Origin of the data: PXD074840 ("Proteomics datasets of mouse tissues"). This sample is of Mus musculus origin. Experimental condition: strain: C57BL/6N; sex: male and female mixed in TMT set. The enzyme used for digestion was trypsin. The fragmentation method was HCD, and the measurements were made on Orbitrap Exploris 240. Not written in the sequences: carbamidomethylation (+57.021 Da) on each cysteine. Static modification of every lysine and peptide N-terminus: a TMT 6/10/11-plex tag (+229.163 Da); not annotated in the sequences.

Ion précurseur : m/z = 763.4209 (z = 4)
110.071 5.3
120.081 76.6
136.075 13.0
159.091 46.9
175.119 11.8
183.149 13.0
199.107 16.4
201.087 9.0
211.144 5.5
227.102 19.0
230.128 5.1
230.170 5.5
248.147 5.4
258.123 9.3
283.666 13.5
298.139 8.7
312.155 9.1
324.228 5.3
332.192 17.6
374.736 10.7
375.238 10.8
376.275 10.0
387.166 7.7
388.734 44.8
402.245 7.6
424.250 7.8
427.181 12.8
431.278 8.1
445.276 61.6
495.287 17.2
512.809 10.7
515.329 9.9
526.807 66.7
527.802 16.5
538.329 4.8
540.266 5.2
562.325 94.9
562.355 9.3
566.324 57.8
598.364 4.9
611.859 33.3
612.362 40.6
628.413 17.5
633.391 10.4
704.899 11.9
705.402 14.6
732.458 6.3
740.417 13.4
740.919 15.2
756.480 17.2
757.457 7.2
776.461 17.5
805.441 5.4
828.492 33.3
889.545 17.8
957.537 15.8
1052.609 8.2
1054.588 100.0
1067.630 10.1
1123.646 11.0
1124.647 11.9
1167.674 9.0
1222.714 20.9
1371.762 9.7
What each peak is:
* 175.119 = y1 +R
* 402.245 = y3 +NL
* 515.329 = y4 +L
* 628.413 = y5 +L
* 757.457 = y6 +E
* 828.492 = y7 +A
* 957.537 = y8 +E
* 1054.588 = y9 +P
* 527.802 = y9++
* 1167.674 = y10 +L
* 1371.762 = y12 +GF
* 424.250 = b2 +GH
* 495.287 = b3 +A
* 248.147 = b3++
* 566.324 = b4 +A
* 283.666 = b4++
* 332.192 = b5++ +P
* 776.461 = b6 +I
* 388.734 = b6++
* 889.545 = b7 +L
* 445.276 = b7++
* 1052.609 = b8 +Y
* 526.807 = b8++
* 1123.646 = b9 +A
* 562.325 = b9++
* 1222.714 = b10 +V
* 611.859 = b10++
* 704.899 = b11++ +W
* 740.417 = b12++ +A
* 538.329 = a4
* 183.149 = int(PI-CO)
* 199.107 = int(PE-CO)
* 201.087 = int(AE)
* 211.144 = int(PI)
* 227.102 = int(PE)
* 230.128 = int(WA-CO)
* 258.123 = int(WA)
* 298.139 = int(PEA)
* 324.228 = int(PIL)
* 387.166 = int(WAE)
* 427.181 = int(PEAE)
* 540.266 = int(PEAEL)
* 110.071 = imm H
* 120.081 = imm F
* 136.075 = imm Y
* 159.091 = imm W
* 230.170 = intact tag
* 612.362 = b10++ isotope
* 705.402 = b11++ isotope
* 740.919 = b12++ isotope
* 1124.647 = b9 isotope
Putative IDs:
#1 GHAAPILYAVWAEAGFLPEAELLNLR [high, 99%]
PTMs: only the fixed ones
Chemical formula: C141[13C]4H221N34[15N]O37
Explained intensity: 90%
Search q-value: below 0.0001
Source protein: Transketolase (Tkt, P40142)
Protein's organism: Mus musculus
Precursor neutral mass: 3049.654 Da
Order taken from the database: G1-H2, E13-A14, G15-F16, N24-L25